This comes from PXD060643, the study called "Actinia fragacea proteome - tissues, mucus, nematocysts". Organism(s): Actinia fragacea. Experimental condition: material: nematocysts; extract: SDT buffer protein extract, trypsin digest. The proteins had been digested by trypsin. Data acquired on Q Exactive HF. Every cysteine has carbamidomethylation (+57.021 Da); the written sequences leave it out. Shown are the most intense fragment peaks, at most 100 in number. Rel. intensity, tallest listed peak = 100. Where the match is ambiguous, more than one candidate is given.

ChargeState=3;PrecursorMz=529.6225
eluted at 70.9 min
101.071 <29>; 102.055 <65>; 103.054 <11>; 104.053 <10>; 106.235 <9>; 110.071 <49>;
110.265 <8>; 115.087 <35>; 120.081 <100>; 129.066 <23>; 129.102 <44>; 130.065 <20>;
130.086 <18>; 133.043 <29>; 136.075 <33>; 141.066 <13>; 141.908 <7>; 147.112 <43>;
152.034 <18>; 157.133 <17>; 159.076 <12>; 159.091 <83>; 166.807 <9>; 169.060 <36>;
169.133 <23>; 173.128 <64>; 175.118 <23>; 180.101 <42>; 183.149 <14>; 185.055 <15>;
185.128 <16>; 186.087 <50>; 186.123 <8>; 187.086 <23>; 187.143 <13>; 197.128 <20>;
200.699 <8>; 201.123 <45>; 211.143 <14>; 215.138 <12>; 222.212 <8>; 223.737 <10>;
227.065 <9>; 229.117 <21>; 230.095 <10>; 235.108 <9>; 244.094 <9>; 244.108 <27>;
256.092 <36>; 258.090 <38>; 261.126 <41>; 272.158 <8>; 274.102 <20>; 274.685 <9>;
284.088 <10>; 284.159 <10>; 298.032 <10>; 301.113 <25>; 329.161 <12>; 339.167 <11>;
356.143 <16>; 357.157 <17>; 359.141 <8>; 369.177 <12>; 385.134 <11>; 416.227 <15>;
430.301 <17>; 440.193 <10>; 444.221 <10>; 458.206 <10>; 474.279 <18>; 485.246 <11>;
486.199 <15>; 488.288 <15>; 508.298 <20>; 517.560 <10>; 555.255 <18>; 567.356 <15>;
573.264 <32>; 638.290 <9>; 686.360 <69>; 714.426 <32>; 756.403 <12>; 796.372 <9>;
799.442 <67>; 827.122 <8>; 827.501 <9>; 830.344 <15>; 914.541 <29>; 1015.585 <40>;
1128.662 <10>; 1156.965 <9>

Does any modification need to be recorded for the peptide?
None.

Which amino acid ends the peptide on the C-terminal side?
The residue is lysine (K).

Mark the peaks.
y1 +K (147.112); y3^2+ +LL (187.143); y4 +G (430.301); y5 +H (567.356); y6 +F (714.426); y7 +I (827.501); y8 +S (914.541); y9 +T (1015.585); y9^2+ (508.298); y10 +L (1128.662); b2 +GQ (186.087); b3 +D (301.113); y1-H2O (129.102); y1-NH3 (130.086); y14-H2O^2+ (756.403); b2-NH3 (169.060); b3-NH3 (284.088); int DSA-H2O (256.092); int SAL (272.158); int DSA (274.102); int SIFH (485.246); Q immonium (101.071); H immonium (110.071); F immonium (120.081)

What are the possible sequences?
GQDSALTSIFHGLLK (very strong, 99%)

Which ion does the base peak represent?
m/z 120.081 is due to F immonium, that is, the immonium ion of phenylalanine.

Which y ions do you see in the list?
y1, y3, y4, y5, y6, y7, y8, y9 and y10.

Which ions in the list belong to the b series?
b2 and b3.

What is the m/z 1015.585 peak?
The ion y9 gives the peak at m/z 1015.585; it corresponds to the last 9 residues (TSIFHGLLK), charge 1+.